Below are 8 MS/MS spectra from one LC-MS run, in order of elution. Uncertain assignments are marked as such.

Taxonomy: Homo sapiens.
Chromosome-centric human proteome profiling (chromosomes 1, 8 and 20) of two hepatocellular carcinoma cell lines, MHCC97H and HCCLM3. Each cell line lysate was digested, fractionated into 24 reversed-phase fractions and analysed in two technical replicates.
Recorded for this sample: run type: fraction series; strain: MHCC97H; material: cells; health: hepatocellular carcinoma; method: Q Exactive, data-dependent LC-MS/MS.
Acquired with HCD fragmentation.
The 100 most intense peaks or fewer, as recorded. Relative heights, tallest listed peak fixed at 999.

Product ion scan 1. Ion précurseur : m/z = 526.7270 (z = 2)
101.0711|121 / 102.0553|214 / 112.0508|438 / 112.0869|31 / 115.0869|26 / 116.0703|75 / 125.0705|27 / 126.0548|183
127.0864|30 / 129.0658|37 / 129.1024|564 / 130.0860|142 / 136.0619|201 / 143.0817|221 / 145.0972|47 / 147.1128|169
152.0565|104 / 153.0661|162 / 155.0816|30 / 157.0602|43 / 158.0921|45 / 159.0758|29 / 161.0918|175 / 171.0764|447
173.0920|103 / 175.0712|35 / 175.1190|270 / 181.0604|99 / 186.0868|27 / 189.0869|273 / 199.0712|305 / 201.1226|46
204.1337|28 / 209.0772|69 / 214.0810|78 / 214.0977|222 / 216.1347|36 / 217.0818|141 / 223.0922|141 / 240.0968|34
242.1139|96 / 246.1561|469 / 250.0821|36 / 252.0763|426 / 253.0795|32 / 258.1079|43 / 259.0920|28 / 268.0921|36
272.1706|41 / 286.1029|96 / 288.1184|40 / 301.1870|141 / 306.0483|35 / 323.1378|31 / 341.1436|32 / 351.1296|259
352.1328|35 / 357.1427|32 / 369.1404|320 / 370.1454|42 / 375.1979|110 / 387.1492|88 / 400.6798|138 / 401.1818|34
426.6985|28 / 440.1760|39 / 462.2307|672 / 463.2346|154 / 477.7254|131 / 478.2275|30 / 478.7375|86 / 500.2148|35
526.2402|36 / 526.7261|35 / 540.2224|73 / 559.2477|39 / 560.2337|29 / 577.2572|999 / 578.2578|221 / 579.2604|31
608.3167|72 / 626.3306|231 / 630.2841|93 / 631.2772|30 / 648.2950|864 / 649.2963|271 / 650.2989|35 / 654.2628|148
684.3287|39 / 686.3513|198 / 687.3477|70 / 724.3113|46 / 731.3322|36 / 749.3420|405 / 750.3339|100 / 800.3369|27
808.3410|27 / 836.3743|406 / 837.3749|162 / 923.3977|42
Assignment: ESSTADSEAR, probability 99%
Formula: C39H65N13O21; Theoretical neutral mass: 1051.4418 Da; Bond coverage: 9 of 9; Protein match: Large subunit GTPase 1 homolog (LSG1, Q9H089)
Fragment ions:
102.06 → a1
112.09 → Imm-R-17
145.10 → internal-TA-28
155.08 → internal-TA-18
157.06 → internal-SS-18
158.09 → y1-17
173.09 → internal-TA
175.07 → internal-SS
175.12 → y1
189.09 → a2
199.07 → b2-18
217.08 → b2
246.16 → y2
286.10 → b3-18
288.12 → internal-TAD
375.20 → y3
387.15 → b4-18
462.23 → y4
463.23 → y4+i
526.73 → precursor(2+)
559.25 → y5-18
560.23 → y5-17
577.26 → y5
578.26 → y5+i
579.26 → y5+2i
630.28 → y6-18
648.30 → y6
649.30 → y6+i
650.30 → y6+2i
731.33 → y7-18
749.34 → y7
836.37 → y8
837.37 → y8+i
923.40 → y9

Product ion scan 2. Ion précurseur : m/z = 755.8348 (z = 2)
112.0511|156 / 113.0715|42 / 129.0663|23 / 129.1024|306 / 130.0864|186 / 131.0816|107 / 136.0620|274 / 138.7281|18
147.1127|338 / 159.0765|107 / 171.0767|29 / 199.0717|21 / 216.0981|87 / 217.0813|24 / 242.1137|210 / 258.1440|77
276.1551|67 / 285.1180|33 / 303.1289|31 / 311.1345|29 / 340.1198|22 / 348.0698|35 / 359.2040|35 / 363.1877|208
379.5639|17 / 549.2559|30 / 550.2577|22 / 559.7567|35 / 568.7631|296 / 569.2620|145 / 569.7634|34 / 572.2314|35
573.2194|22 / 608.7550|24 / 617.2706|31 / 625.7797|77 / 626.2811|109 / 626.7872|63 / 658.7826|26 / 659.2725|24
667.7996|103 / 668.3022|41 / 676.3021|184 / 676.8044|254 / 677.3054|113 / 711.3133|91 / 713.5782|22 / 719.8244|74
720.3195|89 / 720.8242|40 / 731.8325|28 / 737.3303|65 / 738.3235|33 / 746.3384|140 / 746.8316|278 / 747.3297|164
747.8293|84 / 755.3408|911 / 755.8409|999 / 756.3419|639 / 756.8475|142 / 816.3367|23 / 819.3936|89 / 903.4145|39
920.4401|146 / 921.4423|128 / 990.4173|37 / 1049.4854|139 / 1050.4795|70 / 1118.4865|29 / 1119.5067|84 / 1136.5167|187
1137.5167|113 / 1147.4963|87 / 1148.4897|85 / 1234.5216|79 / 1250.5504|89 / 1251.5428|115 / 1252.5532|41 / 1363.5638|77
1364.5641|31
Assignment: ASTNSETNRGESEK at M+1, probability 60% / ASTN(+0.98)SETNRGESEK, probability 25%
The extra dalton could be deamidation or an isotope peak.
Protein match: Myelin basic protein (MBP, P02686)
Fragment ions under the best match:
129.10 → y1-18
130.09 → y1-17
131.08 → a2
147.11 → y1
159.08 → b2
199.07 → internal-SE-18
216.10 → internal-TN
217.08 → internal-SE
242.11 → b3-18
258.14 → y2-18
276.16 → y2
285.12 → internal-STN-18
303.13 → internal-STN
363.19 → y3
549.26 → y5
550.26 → y5+i
559.76 → y10-18(2+)
568.76 → y10(2+)
569.26 → y10(2+)+i
569.76 → y10(2+)+2i
572.23 → b6-18
573.22 → b6-17
608.76 → b12-18(2+)
617.27 → y11-17(2+)
625.78 → y11(2+)
626.28 → y11(2+)+i
626.79 → y11(2+)+2i
667.80 → y12-17(2+)
668.30 → y12-17(2+)+i
676.30 → y12(2+)
676.80 → y12(2+)+i
677.31 → y12(2+)+2i
711.31 → y13-17(2+)
719.82 → y13(2+)
720.32 → y13(2+)+i
720.82 → y13(2+)+2i
746.34 → precursor-18(2+)
746.83 → precursor-17(2+)
747.33 → precursor-17(2+)+i
747.83 → precursor-17(2+)+2i
755.34 → precursor(2+)
755.84 → precursor(2+)+i
756.34 → precursor(2+)+2i
756.85 → precursor(2+)+3i
819.39 → y7
903.41 → y8-17
920.44 → y8
921.44 → y8+i
1049.49 → y9
1050.48 → y9+i
1119.51 → a11
1136.52 → y10
1137.52 → y10+i
1147.50 → b11
1148.49 → b11+i
1234.52 → b12
1250.55 → y11
1251.54 → y11+i
1252.55 → y11+2i
1363.56 → b13
1364.56 → b13+i

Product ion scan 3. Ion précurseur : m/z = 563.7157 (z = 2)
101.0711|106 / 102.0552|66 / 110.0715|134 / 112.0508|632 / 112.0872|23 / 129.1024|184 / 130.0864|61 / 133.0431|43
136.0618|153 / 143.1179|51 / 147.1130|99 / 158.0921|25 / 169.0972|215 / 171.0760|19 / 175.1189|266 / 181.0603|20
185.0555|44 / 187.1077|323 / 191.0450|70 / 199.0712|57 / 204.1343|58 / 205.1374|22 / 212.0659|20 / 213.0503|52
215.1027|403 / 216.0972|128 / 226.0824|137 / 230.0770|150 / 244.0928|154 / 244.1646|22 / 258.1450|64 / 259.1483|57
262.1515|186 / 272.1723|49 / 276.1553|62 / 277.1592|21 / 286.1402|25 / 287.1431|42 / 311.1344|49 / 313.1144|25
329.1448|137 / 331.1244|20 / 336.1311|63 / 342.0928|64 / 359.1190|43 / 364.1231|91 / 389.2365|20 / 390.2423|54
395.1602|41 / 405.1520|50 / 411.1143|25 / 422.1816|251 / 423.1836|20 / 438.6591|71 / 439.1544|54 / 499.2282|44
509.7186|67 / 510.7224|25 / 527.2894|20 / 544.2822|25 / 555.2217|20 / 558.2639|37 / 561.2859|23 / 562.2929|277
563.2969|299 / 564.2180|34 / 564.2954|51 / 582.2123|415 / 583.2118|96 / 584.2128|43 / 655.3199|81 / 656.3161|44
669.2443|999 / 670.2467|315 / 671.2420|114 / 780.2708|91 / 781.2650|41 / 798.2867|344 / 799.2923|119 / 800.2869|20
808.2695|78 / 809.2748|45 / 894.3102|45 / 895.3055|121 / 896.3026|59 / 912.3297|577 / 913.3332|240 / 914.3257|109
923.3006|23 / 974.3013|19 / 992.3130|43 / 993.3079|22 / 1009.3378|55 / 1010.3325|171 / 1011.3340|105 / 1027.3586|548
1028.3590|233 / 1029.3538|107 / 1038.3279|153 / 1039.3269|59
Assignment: VDNESC(+57.02)C(+57.02)SR, probability 99%
Formula: C40H67N15O19S2; Theoretical neutral mass: 1125.4179 Da; Bond coverage: 8 of 8; Protein match: Lysine-specific demethylase 3A (KDM3A, Q9Y4C1)
Fragment ions:
102.06 → Imm-E
112.09 → Imm-R-17
133.04 → Imm-C(cam)
158.09 → y1-17
175.12 → y1
187.11 → a2
215.10 → b2
216.10 → internal-NE-28
226.08 → internal-NE-18
230.08 → internal-DN
244.09 → internal-NE
262.15 → y2
311.13 → b3-18
313.11 → internal-NES-18
329.14 → b3
331.12 → internal-NES
359.12 → internal-DNE
405.15 → y3-17
422.18 → y3
423.18 → y3+i
582.21 → y4
583.21 → y4+i
584.21 → y4+2i
669.24 → y5
670.25 → y5+i
780.27 → y6-18
798.29 → y6
799.29 → y6+i
895.31 → y7-17
896.30 → y7-17+i
912.33 → y7
913.33 → y7+i
1009.34 → y8-18
1010.33 → y8-17
1011.33 → y8-17+i
1027.36 → y8
1028.36 → y8+i
1029.35 → y8+2i

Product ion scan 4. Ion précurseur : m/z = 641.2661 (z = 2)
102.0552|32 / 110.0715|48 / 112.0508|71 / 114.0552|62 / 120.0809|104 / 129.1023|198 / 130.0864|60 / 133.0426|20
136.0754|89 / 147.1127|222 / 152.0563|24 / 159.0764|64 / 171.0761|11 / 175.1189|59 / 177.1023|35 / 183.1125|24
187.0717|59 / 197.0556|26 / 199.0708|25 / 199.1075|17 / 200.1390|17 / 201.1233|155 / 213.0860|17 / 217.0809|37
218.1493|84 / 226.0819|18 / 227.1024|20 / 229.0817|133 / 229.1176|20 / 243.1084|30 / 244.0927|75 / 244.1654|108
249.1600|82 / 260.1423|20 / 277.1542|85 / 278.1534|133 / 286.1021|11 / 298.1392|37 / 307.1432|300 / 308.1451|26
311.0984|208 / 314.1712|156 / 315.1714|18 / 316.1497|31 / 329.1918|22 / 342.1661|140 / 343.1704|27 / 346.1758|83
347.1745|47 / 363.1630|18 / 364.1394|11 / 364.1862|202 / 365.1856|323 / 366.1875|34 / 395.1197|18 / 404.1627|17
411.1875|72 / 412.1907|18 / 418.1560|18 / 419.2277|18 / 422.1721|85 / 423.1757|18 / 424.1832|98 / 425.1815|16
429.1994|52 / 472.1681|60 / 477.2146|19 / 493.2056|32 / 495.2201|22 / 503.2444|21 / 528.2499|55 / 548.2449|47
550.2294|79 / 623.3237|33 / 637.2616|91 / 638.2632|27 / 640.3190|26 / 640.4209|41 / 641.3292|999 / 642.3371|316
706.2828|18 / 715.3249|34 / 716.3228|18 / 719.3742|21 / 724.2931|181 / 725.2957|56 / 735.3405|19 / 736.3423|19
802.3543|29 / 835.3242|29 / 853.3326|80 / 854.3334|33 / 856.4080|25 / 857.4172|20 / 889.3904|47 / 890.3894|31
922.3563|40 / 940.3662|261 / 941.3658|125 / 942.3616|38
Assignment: (+42.01)-ADISESSGADC(+57.02)K, probability 99%
Formula: C49H80N14O24S; Theoretical neutral mass: 1280.5191 Da; Bond coverage: 11 of 11; Protein match: Density-regulated protein (DENR, O43583)
Fragment ions:
102.06 → Imm-E
114.06 → b1
129.10 → y1-18
130.09 → y1-17
133.04 → Imm-C(cam)
147.11 → y1
229.08 → b2
298.14 → internal-DIS-18
307.14 → y2
308.15 → y2+i
314.17 → a3
315.17 → a3+i
316.15 → internal-DIS
342.17 → b3
343.17 → b3+i
404.16 → y3-18
411.19 → b4-18
412.19 → b4-18+i
422.17 → y3
423.18 → y3+i
429.20 → b4
493.21 → y4
550.23 → y5
637.26 → y6
638.26 → y6+i
706.28 → y7-18
724.29 → y7
725.30 → y7+i
835.32 → y8-18
853.33 → y8
854.33 → y8+i
922.36 → y9-18
940.37 → y9
941.37 → y9+i
942.36 → y9+2i
Apparently also in the isolation window: DAGFSSPDGSDPK/2 at m/z 640.27, with b2 187.07, b3 244.09, y2 244.17, y5 503.24, y7 715.32, y8 802.35, y9 889.39

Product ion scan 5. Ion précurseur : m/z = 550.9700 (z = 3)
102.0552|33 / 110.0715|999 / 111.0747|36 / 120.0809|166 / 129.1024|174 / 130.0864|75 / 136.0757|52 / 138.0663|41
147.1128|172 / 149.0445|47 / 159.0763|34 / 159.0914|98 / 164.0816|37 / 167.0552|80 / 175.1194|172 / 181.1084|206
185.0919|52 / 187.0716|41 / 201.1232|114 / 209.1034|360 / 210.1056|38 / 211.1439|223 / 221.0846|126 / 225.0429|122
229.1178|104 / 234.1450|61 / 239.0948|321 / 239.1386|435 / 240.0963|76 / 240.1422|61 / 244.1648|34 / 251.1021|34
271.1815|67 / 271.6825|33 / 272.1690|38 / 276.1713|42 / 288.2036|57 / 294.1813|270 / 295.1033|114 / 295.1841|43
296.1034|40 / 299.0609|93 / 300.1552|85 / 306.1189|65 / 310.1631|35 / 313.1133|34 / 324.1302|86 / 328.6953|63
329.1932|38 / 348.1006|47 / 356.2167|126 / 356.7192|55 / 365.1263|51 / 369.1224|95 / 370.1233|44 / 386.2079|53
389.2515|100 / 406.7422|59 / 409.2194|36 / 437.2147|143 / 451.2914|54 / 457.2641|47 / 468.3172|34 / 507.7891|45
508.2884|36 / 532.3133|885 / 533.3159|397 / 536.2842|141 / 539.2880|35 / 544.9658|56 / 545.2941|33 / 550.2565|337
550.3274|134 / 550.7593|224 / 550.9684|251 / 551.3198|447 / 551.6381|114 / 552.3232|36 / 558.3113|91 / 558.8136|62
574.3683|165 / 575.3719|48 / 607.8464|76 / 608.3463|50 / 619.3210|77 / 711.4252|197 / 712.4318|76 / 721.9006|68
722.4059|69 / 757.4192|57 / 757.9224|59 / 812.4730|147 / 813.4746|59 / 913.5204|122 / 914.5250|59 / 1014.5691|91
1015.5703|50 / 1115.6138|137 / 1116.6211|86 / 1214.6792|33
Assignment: HADIVTTTTHKTLRG, probability 99%
Formula: C70H119N23O23; Theoretical neutral mass: 1649.8849 Da; Bond coverage: 10 of 14; Protein match: Serine hydroxymethyltransferase, mitochondrial (SHMT2, P34897)
Fragment ions:
110.07 → Imm-H
111.07 → Imm-H+i
181.11 → a2
209.10 → b2
210.11 → b2+i
300.16 → internal-ADI
306.12 → b3-18
310.16 → b6-18(2+)
324.13 → b3
356.22 → y6(2+)
356.72 → y6(2+)+i
406.74 → y7(2+)
409.22 → a4
437.21 → b4
457.26 → y8(2+)
507.79 → y9(2+)
508.29 → a5
536.28 → b5
544.97 → precursor-18(3+)
550.97 → precursor(3+)
558.31 → y10(2+)
558.81 → y10(2+)+i
574.37 → y5
575.37 → y5+i
607.85 → y11(2+)
608.35 → y11(2+)+i
619.32 → b6-18
711.43 → y6
712.43 → y6+i
721.90 → y13(2+)
722.41 → y13(2+)+i
757.42 → y14(2+)
757.92 → y14(2+)+i
812.47 → y7
813.47 → y7+i
913.52 → y8
914.53 → y8+i
1014.57 → y9
1015.57 → y9+i
1115.61 → y10
1116.62 → y10+i
1214.68 → y11

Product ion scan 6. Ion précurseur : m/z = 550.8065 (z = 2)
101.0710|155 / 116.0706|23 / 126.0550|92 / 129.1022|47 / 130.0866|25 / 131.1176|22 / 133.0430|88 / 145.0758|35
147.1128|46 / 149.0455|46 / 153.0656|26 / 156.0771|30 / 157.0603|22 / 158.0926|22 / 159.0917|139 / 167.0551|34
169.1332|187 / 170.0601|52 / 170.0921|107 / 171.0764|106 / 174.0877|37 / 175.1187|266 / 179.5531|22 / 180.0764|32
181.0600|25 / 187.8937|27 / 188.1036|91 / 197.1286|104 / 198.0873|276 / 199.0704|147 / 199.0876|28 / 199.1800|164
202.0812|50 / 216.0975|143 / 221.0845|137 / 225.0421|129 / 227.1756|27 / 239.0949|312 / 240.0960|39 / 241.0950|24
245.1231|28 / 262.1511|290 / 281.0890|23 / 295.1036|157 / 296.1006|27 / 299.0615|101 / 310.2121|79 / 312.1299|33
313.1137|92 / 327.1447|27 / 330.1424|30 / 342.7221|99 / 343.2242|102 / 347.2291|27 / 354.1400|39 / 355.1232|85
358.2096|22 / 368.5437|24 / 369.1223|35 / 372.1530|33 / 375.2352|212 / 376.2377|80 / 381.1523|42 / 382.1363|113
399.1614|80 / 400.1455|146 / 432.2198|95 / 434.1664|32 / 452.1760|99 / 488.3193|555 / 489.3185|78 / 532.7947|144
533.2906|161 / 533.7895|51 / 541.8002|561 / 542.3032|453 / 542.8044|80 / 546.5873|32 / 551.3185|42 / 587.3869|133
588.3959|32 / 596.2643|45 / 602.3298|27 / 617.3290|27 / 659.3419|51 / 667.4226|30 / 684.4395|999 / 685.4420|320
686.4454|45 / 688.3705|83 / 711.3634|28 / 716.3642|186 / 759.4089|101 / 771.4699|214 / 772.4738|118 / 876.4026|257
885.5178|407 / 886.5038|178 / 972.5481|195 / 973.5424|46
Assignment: QSNSPVLLSR, probability 99%
Formula: C46H81N15O16; Theoretical neutral mass: 1099.5986 Da; Bond coverage: 9 of 9; Protein match: Abasic site processing protein HMCES (HMCES, Q96FZ2)
Fragment ions:
101.07 → a1
158.09 → y1-17
169.13 → internal-PV-28
174.09 → internal-SN-28
175.12 → y1
188.10 → a2
197.13 → internal-PV
198.09 → b2-18
199.07 → b2-17
199.18 → internal-LL-28
202.08 → internal-SN
216.10 → b2
227.18 → internal-LL
245.12 → y2-17
262.15 → y2
310.21 → internal-PVL
312.13 → b3-18
313.11 → b3-17
330.14 → b3
342.72 → y6(2+)
358.21 → y3-17
375.24 → y3
376.24 → y3+i
399.16 → b4-18
400.15 → b4-17
488.32 → y4
489.32 → y4+i
541.80 → precursor-18(2+)
542.30 → precursor-18(2+)+i
542.80 → precursor-18(2+)+2i
587.39 → y5
588.40 → y5+i
596.26 → b6-17
684.44 → y6
685.44 → y6+i
686.45 → y6+2i
771.47 → y7
772.47 → y7+i
885.52 → y8
972.55 → y9

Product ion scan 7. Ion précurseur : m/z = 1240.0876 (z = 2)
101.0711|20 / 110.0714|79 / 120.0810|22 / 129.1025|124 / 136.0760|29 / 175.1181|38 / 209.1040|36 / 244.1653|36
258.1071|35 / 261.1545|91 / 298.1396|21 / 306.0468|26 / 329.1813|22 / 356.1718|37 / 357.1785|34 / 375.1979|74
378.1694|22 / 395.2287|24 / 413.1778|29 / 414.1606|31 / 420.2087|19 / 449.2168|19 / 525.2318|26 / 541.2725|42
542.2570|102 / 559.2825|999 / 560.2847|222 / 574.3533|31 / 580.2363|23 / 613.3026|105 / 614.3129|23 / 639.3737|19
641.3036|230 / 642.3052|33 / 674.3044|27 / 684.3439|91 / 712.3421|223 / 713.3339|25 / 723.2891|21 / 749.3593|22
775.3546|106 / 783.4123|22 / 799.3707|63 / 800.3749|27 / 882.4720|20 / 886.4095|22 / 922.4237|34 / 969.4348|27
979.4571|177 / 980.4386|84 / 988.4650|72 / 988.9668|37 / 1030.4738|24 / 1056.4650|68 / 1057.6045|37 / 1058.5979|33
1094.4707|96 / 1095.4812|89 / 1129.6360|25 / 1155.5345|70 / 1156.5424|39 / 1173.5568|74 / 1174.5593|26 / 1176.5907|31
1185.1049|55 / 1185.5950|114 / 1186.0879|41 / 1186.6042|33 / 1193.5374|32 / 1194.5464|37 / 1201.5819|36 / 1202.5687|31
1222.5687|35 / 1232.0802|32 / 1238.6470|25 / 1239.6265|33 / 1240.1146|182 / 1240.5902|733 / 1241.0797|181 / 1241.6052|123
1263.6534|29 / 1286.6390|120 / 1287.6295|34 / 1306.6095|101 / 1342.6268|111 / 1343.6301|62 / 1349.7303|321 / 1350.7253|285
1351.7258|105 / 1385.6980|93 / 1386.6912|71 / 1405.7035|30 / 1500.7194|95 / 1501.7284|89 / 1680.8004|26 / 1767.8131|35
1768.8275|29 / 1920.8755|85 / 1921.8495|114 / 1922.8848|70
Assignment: VGEAFHASSTSVLVDGFTDPSNNK, probability 99%
Formula: C107H163N29O39; Theoretical neutral mass: 2478.1663 Da; Bond coverage: 16 of 23
Fragment ions:
110.07 → Imm-H
120.08 → Imm-F
129.10 → a2
209.10 → internal-HA
258.11 → internal-GEA
261.15 → y2
356.17 → internal-AFH
375.20 → y3
413.18 → internal-PSNN
414.16 → internal-DPSN
541.27 → y5-18
542.26 → y5-17
559.28 → y5
560.28 → y5+i
613.30 → a6
641.30 → b6
642.31 → b6+i
674.30 → y6
684.34 → b14-18(2+)
712.34 → b7
775.35 → y7
799.37 → b8
800.37 → b8+i
886.41 → b9
922.42 → y8
969.43 → b10-18
979.46 → y9
988.47 → y19(2+)
988.97 → y19(2+)+i
1056.47 → b11-18
1094.47 → y10
1095.48 → y10+i
1155.53 → b12-18
1156.54 → b12-18+i
1173.56 → b12
1174.56 → b12+i
1193.54 → y11
1194.55 → y11+i
1286.64 → b13
1306.61 → y12
1385.70 → b14
1386.69 → b14+i
1405.70 → y13
1500.72 → b15
1501.73 → b15+i
1680.80 → y16
1767.81 → y17
1768.83 → y17+i
1920.88 → b19

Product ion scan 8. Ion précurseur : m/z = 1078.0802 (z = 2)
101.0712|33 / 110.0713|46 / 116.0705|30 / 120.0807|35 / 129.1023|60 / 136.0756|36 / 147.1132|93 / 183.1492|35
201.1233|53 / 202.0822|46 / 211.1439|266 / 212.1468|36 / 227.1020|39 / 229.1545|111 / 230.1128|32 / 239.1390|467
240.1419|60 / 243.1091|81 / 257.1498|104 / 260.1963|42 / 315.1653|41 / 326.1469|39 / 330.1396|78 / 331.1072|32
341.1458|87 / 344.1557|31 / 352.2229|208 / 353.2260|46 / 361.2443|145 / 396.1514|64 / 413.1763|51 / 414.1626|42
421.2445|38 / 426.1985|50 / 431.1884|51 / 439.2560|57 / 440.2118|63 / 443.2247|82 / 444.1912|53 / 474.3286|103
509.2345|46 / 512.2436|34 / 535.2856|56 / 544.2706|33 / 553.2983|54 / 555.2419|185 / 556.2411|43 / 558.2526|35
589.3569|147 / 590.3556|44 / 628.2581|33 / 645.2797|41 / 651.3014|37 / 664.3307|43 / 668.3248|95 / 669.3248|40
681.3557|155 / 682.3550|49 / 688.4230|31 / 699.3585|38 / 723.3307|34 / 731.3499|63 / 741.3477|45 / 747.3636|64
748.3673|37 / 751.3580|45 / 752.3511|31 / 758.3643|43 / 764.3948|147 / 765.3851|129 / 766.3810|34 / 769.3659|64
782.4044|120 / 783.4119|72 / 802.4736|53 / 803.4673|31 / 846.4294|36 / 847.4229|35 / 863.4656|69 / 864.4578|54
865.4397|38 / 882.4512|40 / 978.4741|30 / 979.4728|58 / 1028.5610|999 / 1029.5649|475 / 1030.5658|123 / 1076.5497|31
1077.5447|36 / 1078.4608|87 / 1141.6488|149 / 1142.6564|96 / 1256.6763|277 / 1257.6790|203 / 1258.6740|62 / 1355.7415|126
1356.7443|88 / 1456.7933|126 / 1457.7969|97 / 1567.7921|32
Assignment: (+42.01)-TILSNQTVDIPENVDITLK, probability 99%
Formula: C94H159N23O34; Theoretical neutral mass: 2154.1420 Da; Bond coverage: 13 of 18; Protein match: Large ribosomal subunit protein uL6 (RPL9, P32969)
Fragment ions:
101.07 → Imm-Q
116.07 → a1
129.10 → y1-18
147.11 → y1
183.15 → internal-IP-28
201.12 → internal-LS
202.08 → internal-SN
211.14 → internal-IP
212.15 → internal-IP+i
227.10 → internal-PE
229.15 → a2
230.11 → internal-QT
239.14 → b2-18
240.14 → b2-18+i
243.11 → internal-NQ
257.15 → b2
260.20 → y2
315.17 → internal-LSN
326.15 → internal-NQT-18
330.14 → internal-SNQ
341.15 → internal-PEN
344.16 → internal-NQT
352.22 → b3-18
353.23 → b3-18+i
361.24 → y3
431.19 → internal-SNQT
439.26 → b4-18
440.21 → internal-PENV
443.22 → internal-LSNQ
474.33 → y4
553.30 → b5-18
555.24 → internal-PENVD
556.24 → internal-PENVD+i
589.36 → y5
590.36 → y5+i
668.32 → internal-PENVDI
669.32 → internal-PENVDI+i
681.36 → b6-18
682.36 → b6-18+i
688.42 → y6
699.36 → b6
782.40 → b7-18
783.41 → b7-18+i
802.47 → y7
882.45 → b8-17
1028.56 → y9
1029.56 → y9+i
1030.57 → y9+2i
1141.65 → y10
1142.66 → y10+i
1256.68 → y11
1257.68 → y11+i
1258.67 → y11+2i
1355.74 → y12
1356.74 → y12+i
1456.79 → y13
1457.80 → y13+i